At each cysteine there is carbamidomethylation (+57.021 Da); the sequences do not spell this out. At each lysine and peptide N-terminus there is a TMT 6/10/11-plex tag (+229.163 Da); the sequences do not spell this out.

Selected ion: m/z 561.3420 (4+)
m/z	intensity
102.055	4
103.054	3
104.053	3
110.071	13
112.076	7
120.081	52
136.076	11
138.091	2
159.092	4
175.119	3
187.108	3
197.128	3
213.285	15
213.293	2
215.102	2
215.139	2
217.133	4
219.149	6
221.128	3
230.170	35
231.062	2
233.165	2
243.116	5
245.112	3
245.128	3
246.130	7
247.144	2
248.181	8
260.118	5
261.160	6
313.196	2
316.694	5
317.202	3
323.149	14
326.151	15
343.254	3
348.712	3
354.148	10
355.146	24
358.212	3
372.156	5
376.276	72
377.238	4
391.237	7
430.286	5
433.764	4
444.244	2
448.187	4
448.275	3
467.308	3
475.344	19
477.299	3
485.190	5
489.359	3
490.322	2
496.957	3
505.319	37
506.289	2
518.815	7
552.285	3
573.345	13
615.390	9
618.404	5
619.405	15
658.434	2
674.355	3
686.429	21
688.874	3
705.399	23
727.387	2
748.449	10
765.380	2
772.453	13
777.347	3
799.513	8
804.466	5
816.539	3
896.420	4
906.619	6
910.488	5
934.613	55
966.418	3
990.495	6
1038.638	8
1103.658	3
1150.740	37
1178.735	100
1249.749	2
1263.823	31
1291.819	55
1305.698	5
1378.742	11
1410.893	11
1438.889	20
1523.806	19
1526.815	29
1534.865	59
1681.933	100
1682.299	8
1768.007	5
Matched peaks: 376.276 (y1) | 475.344 (y2) | 705.399 (y4) | 804.466 (y5) | 317.202 (b1) | 430.286 (b2) | 934.613 (b4) | 1178.735 (b6) | 1291.819 (b7) | 1438.889 (b8) | 1768.007 (b11) | 573.345 (y3-NH3) | 906.619 (a4) | 1150.740 (a6) | 1263.823 (a7) | 1410.893 (a8) | 358.212 (int PFI) | 120.081 (immonium F) | 230.170 (tag ion)
Top candidate: SIFKPFIFVDDVK (99%)
Chemical formula: C101[13C]12H175N18[15N]3O25
Calculated mass: 2241.3382 Da
Precursor mass error: +0.3 ppm
Explained intensity: 45%
Protein: Secernin-1 (SCRN1, Q12765)
Location: 303-315
Organism: Homo sapiens

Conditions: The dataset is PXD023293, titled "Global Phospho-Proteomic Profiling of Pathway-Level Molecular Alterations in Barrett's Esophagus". The sample derives from Homo sapiens. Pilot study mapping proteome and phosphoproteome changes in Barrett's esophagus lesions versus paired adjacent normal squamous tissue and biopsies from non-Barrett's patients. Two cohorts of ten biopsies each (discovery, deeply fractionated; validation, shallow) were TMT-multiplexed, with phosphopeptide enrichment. Conditions of this sample: material: esophageal biopsy; multiplexed: Barrett's esophagus, paired adjacent normal and non-Barrett's control biopsies. Protease used: trypsin. Spectrometer: Q Exactive HF-X. These are deconvoluted peaks, so an ion of higher charge, the precursor included, can appear at its 1+ m/z.